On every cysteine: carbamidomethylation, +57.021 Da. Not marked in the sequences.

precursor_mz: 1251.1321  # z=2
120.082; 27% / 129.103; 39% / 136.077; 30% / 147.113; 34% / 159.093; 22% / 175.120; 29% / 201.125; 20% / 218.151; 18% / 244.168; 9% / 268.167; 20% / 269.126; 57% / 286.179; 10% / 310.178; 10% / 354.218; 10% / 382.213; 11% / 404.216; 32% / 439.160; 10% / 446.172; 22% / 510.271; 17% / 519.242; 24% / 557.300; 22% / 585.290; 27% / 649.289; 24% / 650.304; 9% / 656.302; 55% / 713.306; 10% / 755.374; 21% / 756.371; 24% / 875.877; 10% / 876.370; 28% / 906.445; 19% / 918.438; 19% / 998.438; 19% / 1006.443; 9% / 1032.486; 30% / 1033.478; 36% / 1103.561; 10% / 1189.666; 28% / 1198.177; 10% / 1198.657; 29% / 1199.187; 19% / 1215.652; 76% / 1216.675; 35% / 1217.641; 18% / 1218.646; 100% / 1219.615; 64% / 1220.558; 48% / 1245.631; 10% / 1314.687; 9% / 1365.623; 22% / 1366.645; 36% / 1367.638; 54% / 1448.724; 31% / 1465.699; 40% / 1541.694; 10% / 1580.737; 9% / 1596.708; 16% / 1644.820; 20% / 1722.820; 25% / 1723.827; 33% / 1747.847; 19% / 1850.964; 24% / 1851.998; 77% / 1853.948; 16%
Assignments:
147.11: y1 +K
906.45: y8
1215.65: y11 +PIV
446.17: b4
129.10: y1-H2O
1853.95: y18-H2O
1366.65: b14-NH3
1367.64: b14-NH3 isotope
Top candidate: ICGDIAGGLSNEVPIVDESDLSLK
Reliability: tentative
Observed mass: 2500.250 Da

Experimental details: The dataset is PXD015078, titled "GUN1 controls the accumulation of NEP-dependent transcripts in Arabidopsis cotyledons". The origin of the sample is Arabidopsis thaliana. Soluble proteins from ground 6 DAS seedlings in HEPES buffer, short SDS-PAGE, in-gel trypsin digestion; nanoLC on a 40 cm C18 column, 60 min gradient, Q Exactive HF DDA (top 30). Recorded for this sample: strain: Col-0; genotype: wild type; material: seedlings (cotyledons); treatment: lincomycin; time: 6 days after sowing; extract: soluble protein fraction. Digestion enzyme: trypsin.